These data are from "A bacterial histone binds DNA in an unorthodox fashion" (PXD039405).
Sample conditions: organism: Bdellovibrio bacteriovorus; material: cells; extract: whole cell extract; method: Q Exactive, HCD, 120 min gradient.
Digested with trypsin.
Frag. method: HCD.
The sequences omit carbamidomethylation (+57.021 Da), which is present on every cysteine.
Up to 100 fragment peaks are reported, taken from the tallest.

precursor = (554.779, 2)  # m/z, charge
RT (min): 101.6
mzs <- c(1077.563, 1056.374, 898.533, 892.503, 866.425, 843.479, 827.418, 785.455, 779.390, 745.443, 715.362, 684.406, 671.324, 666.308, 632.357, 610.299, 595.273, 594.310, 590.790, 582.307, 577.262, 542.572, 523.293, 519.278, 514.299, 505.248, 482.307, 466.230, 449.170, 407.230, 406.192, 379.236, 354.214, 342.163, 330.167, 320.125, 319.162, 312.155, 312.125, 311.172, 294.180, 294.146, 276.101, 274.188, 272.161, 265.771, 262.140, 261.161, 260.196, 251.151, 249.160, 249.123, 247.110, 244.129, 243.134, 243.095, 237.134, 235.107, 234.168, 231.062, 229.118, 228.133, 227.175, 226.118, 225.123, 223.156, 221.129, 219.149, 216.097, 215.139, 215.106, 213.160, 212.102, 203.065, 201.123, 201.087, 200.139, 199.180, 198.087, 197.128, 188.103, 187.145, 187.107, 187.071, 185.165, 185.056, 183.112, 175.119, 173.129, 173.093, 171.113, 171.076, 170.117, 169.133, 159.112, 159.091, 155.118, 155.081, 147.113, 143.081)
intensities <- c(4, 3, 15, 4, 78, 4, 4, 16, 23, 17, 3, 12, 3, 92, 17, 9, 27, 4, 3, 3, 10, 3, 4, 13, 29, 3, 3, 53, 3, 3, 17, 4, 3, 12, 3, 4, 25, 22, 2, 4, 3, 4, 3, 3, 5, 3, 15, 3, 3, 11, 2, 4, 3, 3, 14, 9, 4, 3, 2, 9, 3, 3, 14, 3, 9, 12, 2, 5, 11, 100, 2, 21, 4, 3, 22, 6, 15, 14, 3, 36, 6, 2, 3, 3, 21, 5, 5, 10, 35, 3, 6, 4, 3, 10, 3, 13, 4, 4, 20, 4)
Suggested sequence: EISLAEFGDK (0.99)
Mods: none
Elemental formula: C49H77N11O18
Bond coverage: 8 of 9
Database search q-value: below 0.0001
Protein match: histidine kinase (B9G79_17255, A0A1Z3NCJ7)
Residues whose order the peaks leave open: E1-I2
Peak labels: 147.113 y1, 173.093 int AE-CO, 173.129 int IS-CO, 183.112 int IS-H2O, 201.087 int AE, 201.123 int IS, 215.139 a2, 225.123 b2-H2O, 243.134 b2, 244.129 y2-H2O, 262.140 y2, 272.161 int SLA, 312.155 b3-H2O, 319.162 y3, 320.125 int FGD, 330.167 b3, 449.170 int EFGD, 466.230 y4, 577.262 y5-H2O, 595.273 y5, 666.308 y6, 779.390 y7, 866.425 y8